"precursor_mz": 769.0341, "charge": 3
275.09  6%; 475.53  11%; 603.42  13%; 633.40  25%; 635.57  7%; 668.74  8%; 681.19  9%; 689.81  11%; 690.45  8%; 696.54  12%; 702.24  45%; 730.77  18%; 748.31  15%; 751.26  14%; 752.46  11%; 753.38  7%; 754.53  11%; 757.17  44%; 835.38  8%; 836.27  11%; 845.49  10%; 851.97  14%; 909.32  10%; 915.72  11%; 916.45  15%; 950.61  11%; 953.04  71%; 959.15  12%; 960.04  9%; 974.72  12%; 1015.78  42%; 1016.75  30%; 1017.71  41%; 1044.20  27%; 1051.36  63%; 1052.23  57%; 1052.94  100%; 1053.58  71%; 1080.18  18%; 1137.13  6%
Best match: AEAESM[Oxidation]YQ[Deamidated]IKYEELQSLAGK
Probability correct: 0.95
Modified residues: oxidation on M6 and deamidation on Q8
Elemental formula: C100H157N23O37S
Theoretical neutral mass: 2304.0831 Da
Share of listed intensity explained: 63%
Backbone bonds with an ion: 14 of 19
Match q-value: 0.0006
Observed mass: 2304.080 Da
Residues the ladder does not order: A1-E2, S5-M6, K10-Y11, E13-L14, S16-L17
Identified fragments:
ion	m/z
y18++	1052.94
y16++	953.04
b18++	1051.36
y18+++	702.24
b17++	1015.78
y17++	1017.71
y18-H2O++	1044.20
y11++	633.40
b12++	730.77
b19++	1080.18
b14++	851.97
y6	603.42
y9	974.72
b15++	915.72
y13++	754.53
b16-H2O++	950.61
y5	475.53
y12++	689.81
y14++	836.27
y8	845.49
b8-H2O or y15++	909.32
y3	275.09

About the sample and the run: Sample organism: Homo sapiens. Conditions of this sample: strain: MCF-7; material: cells; extract: immunoprecipitate, in-gel trypsin digest. The enzyme used for digestion was trypsin. Expect fragment mass errors of up to 0.5 m/z.